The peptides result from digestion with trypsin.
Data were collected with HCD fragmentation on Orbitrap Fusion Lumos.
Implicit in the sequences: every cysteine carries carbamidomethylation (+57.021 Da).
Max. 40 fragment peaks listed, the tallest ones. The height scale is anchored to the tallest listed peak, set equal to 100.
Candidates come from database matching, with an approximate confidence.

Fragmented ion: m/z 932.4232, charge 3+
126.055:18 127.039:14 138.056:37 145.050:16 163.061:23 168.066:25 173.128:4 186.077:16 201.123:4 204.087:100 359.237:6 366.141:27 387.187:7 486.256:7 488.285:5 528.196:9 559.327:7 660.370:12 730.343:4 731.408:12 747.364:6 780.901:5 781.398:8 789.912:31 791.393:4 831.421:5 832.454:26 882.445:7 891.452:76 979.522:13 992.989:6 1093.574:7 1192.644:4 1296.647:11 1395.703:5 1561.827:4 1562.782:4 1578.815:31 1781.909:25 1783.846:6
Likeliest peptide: SLGEVNFTATAEALR, glycosylated (about 1216 Da of glycan, composition uncertain)
Confidence: 90%
Other candidates: none
Observed mass: 2794.248 Da
Annotation: y3 359.237, y4 488.285, y5 559.327, y6 660.370, y7 731.408, y8 832.454, y9 979.522, y10 1093.574, y11 1192.644, b2 201.123, b4 387.187, b5 486.256, b7 747.364, b7-NH3 730.343, a2 173.128, oxonium HexNAc fragment 138.056, oxonium HexNAc-2H2O 168.066, oxonium HexNAc-H2O 186.077, oxonium HexNAc 204.087, oxonium HexHexNAc 366.141, oxonium Hex2HexNAc 528.196, Y0²⁺ 789.912, Y1²⁺ 891.452, Y2²⁺ 992.989, Y0 1578.815, Y1 1781.909